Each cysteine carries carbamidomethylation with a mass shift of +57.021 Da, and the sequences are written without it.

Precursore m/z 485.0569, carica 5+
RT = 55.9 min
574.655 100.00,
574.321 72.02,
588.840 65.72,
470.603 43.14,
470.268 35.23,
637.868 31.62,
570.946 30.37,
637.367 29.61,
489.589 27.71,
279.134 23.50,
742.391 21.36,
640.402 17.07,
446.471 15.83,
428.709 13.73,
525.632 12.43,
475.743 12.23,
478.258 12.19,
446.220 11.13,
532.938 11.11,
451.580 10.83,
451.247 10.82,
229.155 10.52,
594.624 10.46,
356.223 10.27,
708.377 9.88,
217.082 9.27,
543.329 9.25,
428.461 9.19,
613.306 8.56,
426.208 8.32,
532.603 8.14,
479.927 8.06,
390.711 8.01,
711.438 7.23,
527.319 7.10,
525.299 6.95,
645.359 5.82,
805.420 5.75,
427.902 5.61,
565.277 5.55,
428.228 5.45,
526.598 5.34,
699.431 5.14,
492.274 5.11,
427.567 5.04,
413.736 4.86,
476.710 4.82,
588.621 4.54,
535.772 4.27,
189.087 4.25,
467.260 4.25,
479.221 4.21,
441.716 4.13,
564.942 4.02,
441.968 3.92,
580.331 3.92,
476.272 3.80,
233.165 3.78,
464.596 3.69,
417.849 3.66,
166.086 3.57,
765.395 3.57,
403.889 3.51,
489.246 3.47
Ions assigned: 478.258 = y3, 403.889 = y10³⁺, 427.567 = y11³⁺, 451.247 = y12³⁺, 489.589 = y13³⁺, 532.603 = y14³⁺, 570.946 = y15³⁺, 594.624 = y16³⁺, 527.319 = b5, 640.402 = b6, 711.438 = b7, 356.223 = b7²⁺, 413.736 = b8²⁺, 535.772 = b10²⁺, 427.902 = y11³⁺ 13C, 451.580 = y12³⁺ 13C, 532.938 = y14³⁺ 13C
Peptide: KDILGLADEDAAPVHIEVGRRM(ox)
Probability correct: 55%
Next best: KDILGLADEDAAP(ox)VHIEVGRRM, 5%
Observed mass: 2420.248 Da

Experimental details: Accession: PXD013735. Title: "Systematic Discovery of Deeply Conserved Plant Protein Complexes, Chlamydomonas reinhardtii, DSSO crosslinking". In terms of species, the sample is from Chlamydomonas reinhardtii. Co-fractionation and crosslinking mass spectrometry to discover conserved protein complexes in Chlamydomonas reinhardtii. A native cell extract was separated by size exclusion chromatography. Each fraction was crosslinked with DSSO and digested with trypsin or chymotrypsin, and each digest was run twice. Native lysate fractionated on BioSep SEC-s-4000; fractions crosslinked with 0.5 mM DSSO for 1 h, ultrafiltered, reduced/alkylated, digested with trypsin or chymotrypsin, C18 desalted; Orbitrap Fusion Lumos, 135 min data-dependent MS2 (CID) and MS3 (HCD) crosslink method. Recorded for this sample: run type: fraction series; strain: UTEX 90; material: whole-cell native extract; treatment: DSSO crosslinking (0.5 mM, 1 hour); extract: size exclusion chromatography fraction of native extract; fraction: SEC fraction 6. The digestion used chymotrypsin. The mass spectrometer used was Orbitrap Fusion Lumos, with CID as the fragmentation method.